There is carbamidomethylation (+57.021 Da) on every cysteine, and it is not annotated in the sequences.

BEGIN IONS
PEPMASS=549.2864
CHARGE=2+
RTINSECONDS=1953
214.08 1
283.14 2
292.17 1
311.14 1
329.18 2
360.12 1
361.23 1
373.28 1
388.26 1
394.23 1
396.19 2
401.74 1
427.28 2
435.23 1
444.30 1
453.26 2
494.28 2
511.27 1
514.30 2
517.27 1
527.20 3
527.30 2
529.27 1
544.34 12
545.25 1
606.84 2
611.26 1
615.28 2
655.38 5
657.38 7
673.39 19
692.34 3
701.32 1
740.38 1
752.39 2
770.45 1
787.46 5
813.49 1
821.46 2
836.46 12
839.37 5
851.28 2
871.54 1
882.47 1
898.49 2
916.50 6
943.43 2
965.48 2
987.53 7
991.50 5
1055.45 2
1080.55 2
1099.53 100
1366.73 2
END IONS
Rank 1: GGFYEGVGALK - 0.99
Modified residues: none; Monoisotopic mass: 1096.5553 Da; Intensity explained: 20%; Backbone bonds with an ion: 5 of 10; Organism: Flavobacterium johnsoniae; Observed mass: 1096.558 Da; Order taken from the database: G1-F3, G8-K11
Fragment ions:
* 388.26 = y4
* 544.34 = y6
* 611.26 = b6
* 655.38 = y7-H2O
* 673.39 = y7
* 836.46 = y8

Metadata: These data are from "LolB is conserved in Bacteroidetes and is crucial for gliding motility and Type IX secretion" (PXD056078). Sample: Flavobacterium johnsoniae. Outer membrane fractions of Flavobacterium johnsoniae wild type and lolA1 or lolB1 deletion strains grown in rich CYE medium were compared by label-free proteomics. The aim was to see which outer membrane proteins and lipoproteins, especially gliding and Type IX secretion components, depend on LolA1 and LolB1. The digest was prepared with trypsin. The data come from timsTOF Pro.